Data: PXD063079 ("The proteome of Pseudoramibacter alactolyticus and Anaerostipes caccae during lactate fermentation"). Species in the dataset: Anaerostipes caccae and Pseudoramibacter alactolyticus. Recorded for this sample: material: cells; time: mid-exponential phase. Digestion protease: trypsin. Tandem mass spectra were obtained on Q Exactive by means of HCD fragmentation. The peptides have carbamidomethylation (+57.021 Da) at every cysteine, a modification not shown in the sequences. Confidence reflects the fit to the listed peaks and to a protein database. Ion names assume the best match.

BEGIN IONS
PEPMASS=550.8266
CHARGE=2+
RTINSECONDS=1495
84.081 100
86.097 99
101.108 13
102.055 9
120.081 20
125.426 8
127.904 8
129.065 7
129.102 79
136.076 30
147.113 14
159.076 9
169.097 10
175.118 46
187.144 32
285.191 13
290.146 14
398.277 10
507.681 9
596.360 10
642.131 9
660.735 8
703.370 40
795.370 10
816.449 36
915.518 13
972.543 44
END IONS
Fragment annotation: 175.12 = y(1), 290.15 = y(2), 703.37 = y(6), 816.45 = y(7), 915.52 = y(8), 972.54 = y(9), 285.19 = b(3), 398.28 = b(4), 169.10 = b(2)-NH3, 101.11 = a(1), 84.08 = imm(K-NH3), 86.10 = imm(L/I)
Peptide candidates:
1. KGVLSNIVDR 99%
Mods: none | Molecular formula: C47H85N15O15 | Theoretical neutral mass: 1099.6350 Da | Precursor mass error: +3.3 ppm | Intensity explained: 63% | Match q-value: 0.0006 | Source protein: DNA-directed RNA polymerase subunit beta' (rpoC, E6MHM8) | Neutral mass: 1099.639 Da